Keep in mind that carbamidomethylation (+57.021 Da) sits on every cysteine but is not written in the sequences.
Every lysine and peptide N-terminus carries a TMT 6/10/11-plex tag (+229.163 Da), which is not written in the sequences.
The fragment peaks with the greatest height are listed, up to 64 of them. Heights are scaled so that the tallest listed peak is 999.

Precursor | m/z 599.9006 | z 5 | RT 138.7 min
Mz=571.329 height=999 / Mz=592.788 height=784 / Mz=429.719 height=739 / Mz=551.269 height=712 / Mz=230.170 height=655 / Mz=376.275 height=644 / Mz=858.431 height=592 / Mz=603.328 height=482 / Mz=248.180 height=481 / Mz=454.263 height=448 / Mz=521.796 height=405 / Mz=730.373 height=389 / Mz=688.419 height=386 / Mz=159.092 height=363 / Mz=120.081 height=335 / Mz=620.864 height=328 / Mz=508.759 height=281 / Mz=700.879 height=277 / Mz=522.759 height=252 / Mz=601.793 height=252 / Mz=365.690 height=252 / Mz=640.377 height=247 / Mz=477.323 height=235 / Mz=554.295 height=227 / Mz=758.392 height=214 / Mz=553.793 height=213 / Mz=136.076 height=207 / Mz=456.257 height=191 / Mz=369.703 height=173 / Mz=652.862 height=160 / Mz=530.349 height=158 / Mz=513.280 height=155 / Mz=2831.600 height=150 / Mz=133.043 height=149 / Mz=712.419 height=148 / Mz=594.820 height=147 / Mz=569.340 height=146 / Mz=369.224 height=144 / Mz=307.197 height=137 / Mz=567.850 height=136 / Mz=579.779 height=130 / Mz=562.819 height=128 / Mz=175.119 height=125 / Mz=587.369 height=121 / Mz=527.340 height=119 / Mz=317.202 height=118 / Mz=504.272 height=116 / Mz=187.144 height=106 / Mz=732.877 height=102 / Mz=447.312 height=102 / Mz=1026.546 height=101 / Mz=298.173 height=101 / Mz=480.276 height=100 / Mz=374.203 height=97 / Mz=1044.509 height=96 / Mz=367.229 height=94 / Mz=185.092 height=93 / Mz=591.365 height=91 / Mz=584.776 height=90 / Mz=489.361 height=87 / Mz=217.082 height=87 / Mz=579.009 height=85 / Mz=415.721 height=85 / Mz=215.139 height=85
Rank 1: SHFEQWGTLTDCVVM[Oxidation]RDPNTK
Estimated confidence: confident
PTMs: oxidation on M15; Mass error: -2.2 ppm; Explained intensity: 71%; Backbone bonds with an ion: 16 of 20; Neutral mass: 2994.467 Da; Order not shown by the fragments: F3-E4, L9-D11, R16-D17
Matched peaks:
Mz=571.329 height=999 annotation=y8-CH4SO(2+) / Mz=592.788 height=784 annotation=b8-H2O(2+) / Mz=429.719 height=739 annotation=b5(2+) / Mz=551.269 height=712 annotation=b7(2+) / Mz=230.170 height=655 annotation=cleaved tag / Mz=376.275 height=644 annotation=y1 / Mz=858.431 height=592 annotation=b5 / Mz=603.328 height=482 annotation=y8(2+) / Mz=248.180 height=481 annotation=? / Mz=454.263 height=448 annotation=b2 / Mz=521.796 height=405 annotation=y7-CH4SO(2+) / Mz=730.373 height=389 annotation=b4 / Mz=688.419 height=386 annotation=y4 / Mz=159.092 height=363 annotation=immonium W / Mz=120.081 height=335 annotation=immonium F / Mz=620.864 height=328 annotation=y9-CH4SO(2+) / Mz=508.759 height=281 annotation=? / Mz=700.879 height=277 annotation=y10-CH4SO(2+) / Mz=522.759 height=252 annotation=b6(2+) / Mz=601.793 height=252 annotation=b8(2+) / Mz=365.690 height=252 annotation=b4(2+) / Mz=640.377 height=247 annotation=? / Mz=477.323 height=235 annotation=y2 / Mz=554.295 height=227 annotation=y7(2+) 13C / Mz=758.392 height=214 annotation=? / Mz=553.793 height=213 annotation=y7(2+) / Mz=136.076 height=207 annotation=? / Mz=456.257 height=191 annotation=? / Mz=369.703 height=173 annotation=? / Mz=652.862 height=160 annotation=y9(2+) / Mz=530.349 height=158 annotation=? / Mz=513.280 height=155 annotation=? / Mz=2831.600 height=150 annotation=? / Mz=133.043 height=149 annotation=immonium C(cam) / Mz=712.419 height=148 annotation=? / Mz=594.820 height=147 annotation=y8-NH3(2+) / Mz=569.340 height=146 annotation=? / Mz=369.224 height=144 annotation=? / Mz=307.197 height=137 annotation=? / Mz=567.850 height=136 annotation=? / Mz=579.779 height=130 annotation=? / Mz=562.819 height=128 annotation=? / Mz=175.119 height=125 annotation=? / Mz=587.369 height=121 annotation=? / Mz=527.340 height=119 annotation=? / Mz=317.202 height=118 annotation=b1 / Mz=504.272 height=116 annotation=? / Mz=187.144 height=106 annotation=internal-TL-CO / Mz=732.877 height=102 annotation=y10(2+) / Mz=447.312 height=102 annotation=? / Mz=1026.546 height=101 annotation=? / Mz=298.173 height=101 annotation=? / Mz=480.276 height=100 annotation=y6(2+) / Mz=374.203 height=97 annotation=? / Mz=1044.509 height=96 annotation=b6 / Mz=367.229 height=94 annotation=? / Mz=185.092 height=93 annotation=? / Mz=591.365 height=91 annotation=y3 / Mz=584.776 height=90 annotation=? / Mz=489.361 height=87 annotation=? / Mz=217.082 height=87 annotation=internal-TD / Mz=579.009 height=85 annotation=? / Mz=415.721 height=85 annotation=? / Mz=215.139 height=85 annotation=internal-TL

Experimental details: Sample organism: Homo sapiens. Sample details: material: lung tissue; clinical group: never-smoker lung adenocarcinoma without EGFR or ALK alteration; extract: tryptic peptides, high-pH reversed-phase fraction, global proteome; fraction: 19. Protease used: trypsin. The mass spectrometer used was Q Exactive, with HCD as the fragmentation method.